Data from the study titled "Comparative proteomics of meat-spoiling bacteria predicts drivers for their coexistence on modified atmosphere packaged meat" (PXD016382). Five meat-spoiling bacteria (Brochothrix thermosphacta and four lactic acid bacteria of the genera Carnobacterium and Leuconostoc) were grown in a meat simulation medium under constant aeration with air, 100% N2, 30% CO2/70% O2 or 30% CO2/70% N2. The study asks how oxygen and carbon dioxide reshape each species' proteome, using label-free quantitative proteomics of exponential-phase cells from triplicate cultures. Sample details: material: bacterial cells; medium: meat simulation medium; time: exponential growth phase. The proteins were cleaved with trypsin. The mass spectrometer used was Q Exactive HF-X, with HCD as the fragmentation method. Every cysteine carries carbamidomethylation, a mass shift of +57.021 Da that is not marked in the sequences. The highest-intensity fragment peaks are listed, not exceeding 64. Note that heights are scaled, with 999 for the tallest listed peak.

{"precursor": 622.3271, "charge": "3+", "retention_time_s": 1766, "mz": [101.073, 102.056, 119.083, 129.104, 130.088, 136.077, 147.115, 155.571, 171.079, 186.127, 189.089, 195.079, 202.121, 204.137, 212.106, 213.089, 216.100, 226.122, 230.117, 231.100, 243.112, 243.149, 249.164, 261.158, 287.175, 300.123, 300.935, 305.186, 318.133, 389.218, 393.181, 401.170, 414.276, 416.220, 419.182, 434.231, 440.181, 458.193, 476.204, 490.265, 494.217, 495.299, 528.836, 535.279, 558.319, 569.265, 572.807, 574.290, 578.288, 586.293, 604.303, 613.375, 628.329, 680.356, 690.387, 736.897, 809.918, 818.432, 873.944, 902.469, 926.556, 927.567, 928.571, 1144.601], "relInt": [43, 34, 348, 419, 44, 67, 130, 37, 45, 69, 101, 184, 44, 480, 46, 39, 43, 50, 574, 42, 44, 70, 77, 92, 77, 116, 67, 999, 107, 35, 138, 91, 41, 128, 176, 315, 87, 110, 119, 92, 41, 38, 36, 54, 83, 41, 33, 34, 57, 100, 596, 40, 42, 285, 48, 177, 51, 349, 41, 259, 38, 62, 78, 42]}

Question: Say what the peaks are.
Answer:
mz,ion
101.073,immonium Q
129.104,y1-H2O
130.088,y1-NH3
136.077,immonium Y
147.115,y1
202.121,a2
212.106,b2-H2O
213.089,b2-NH3
230.117,b2
243.149,y2-H2O
261.158,y2
389.218,y3
393.181,b3
490.265,y4
572.807,y10++
628.329,y11-NH3++
680.356,y12++
690.387,y6
736.897,y13++
809.918,y14-NH3++
818.432,y14++
873.944,y15-NH3++
902.469,y8
1144.601,y10

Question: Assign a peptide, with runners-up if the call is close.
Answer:
* TQYLSQNKPDTVTQNK | 99%

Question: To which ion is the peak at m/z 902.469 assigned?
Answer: m/z 902.469 = y8; the last 8 residues (PDTVTQNK), charge 1+.

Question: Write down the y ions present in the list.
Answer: y1, y2, y3, y4, y6, y8, y10, y12, y13 and y14.

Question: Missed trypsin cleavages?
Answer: No missed cleavages.